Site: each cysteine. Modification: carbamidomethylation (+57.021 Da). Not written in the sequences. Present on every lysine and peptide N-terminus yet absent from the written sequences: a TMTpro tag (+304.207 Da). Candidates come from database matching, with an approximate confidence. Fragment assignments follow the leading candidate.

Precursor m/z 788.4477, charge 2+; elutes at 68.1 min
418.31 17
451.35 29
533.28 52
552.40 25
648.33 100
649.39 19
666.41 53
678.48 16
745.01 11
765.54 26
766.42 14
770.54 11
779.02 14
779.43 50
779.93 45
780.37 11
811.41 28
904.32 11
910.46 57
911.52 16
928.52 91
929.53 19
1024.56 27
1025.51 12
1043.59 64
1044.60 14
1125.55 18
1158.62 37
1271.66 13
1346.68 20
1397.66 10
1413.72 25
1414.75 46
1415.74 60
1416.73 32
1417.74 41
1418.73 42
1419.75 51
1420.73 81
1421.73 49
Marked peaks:
418.31 b1
451.35 y1
533.28 b2
552.40 y2
648.33 b3
666.41 y3
765.54 y4
766.42 y4 isotope
779.43 precursor-H2O^2+
811.41 b4
910.46 b5
928.52 y5
929.53 y5 isotope
1024.56 b6
1025.51 b6 isotope
1043.59 y6
1044.60 y6 isotope
1125.55 b7
1158.62 y7
Peptide call: LDDYVNTK (confidence 99%)
Chemical formula: C58[13C]14H116N12[15N]4O22; Calculated mass: 1574.8801 Da; Error: +0.5 ppm; Bond coverage: 7 of 7; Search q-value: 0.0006; Protein: Plasminogen (PLG, P12545); Protein positions: 22-29; Protein's organism: Macaca mulatta; Measured neutral mass: 1574.881 Da; Order taken from the database: none

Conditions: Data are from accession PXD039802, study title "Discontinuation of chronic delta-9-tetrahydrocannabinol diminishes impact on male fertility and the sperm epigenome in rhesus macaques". The biological source of the sample is Macaca mulatta. The proteins underwent trypsin digestion. The measurements were made on Orbitrap Fusion. Fragments were measured at unit resolution, so match them within 0.5 m/z.